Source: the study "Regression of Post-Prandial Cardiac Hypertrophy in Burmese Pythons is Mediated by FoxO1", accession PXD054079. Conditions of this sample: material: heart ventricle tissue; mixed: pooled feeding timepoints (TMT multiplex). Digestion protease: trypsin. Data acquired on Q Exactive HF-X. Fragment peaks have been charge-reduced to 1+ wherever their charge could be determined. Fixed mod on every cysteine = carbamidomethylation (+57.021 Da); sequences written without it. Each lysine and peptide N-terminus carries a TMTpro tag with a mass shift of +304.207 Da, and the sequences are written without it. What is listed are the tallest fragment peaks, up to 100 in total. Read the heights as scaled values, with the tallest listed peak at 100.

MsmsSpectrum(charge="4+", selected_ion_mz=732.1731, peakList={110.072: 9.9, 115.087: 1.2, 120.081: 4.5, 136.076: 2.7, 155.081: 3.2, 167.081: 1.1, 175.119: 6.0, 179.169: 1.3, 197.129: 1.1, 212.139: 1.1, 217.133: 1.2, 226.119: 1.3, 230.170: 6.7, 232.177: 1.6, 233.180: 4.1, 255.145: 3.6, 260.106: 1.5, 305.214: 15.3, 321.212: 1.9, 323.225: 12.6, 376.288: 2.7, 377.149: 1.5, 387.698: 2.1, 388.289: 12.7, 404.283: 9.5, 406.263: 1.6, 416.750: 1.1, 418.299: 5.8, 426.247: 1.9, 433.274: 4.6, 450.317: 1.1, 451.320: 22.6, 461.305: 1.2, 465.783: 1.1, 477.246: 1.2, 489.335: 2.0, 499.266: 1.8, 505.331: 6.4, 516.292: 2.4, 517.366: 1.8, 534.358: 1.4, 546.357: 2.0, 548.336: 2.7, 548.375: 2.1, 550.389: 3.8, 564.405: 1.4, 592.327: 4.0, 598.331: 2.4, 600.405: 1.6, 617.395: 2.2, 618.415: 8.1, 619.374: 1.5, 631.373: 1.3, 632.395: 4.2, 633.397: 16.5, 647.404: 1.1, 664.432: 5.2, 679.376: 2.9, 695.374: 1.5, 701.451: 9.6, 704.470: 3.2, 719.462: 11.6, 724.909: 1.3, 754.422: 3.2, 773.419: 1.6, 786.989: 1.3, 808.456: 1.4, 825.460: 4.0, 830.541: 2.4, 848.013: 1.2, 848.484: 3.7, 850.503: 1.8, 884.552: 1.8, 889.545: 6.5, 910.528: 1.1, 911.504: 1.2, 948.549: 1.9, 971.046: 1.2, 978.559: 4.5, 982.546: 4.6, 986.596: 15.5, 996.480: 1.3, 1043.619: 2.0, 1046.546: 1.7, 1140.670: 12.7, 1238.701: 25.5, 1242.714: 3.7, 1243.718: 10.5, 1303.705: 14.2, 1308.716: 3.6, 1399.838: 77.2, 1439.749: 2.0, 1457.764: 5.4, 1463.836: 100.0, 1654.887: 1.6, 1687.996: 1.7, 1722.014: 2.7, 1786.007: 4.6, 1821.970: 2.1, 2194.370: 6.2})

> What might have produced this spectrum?
- VTITMQIM[+15.9949]DKPGPPQNVK | 0.95

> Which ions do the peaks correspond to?
mz,ion
305.214,cleaved tag
376.288,a1
404.283,b1
451.320,y1
477.246,internal PGPPQ
505.331,b2
550.389,y2
600.405,b3-H2O
618.415,b3
647.404,y3-NH3
664.432,y3
695.374,internal M[+15.9949]DK
701.451,b4-H2O
719.462,b4
786.989,y9(2+)
808.456,internal IM[+15.9949]DK
850.503,b5
889.545,y5
978.559,b6
986.596,y6
1043.619,y7
1140.670,y8
1687.996,y10
1722.014,b10-CH4SO
1786.007,b10

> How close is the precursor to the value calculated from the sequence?
The m/z should be 732.1735 in theory, so the error is -0.6 ppm.

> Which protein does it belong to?
Myosin-binding protein C, cardiac-type (LOC103059827, A0A9F2QZM3), residues 368 to 385.